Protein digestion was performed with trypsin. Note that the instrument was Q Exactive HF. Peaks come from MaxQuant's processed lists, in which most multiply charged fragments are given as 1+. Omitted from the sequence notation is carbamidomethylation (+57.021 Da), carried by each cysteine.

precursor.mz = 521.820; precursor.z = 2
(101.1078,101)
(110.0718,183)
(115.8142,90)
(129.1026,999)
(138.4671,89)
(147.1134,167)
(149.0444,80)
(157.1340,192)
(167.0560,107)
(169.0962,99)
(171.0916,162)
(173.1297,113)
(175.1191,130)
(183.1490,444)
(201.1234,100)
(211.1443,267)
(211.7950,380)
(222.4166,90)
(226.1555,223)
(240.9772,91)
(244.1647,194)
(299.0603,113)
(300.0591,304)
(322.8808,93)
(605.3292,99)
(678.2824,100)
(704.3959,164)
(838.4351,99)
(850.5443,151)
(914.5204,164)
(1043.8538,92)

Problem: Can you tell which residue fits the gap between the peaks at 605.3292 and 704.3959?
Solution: A difference of 99.0667 is observed; it matches valine (V), residue mass 99.0684.

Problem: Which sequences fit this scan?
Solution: KPLVIM[Oxidation]TPK (99%)

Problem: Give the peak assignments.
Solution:
* 101.1078 = a1
* 129.1026 = y1-H2O
* 147.1134 = y1
* 211.1443 = b4-NH3^2
* 226.1555 = b2
* 244.1647 = y2
* 605.3292 = y5
* 704.3959 = y6
* 914.5204 = y8

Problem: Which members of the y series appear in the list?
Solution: y1, y2, y5, y6 and y8.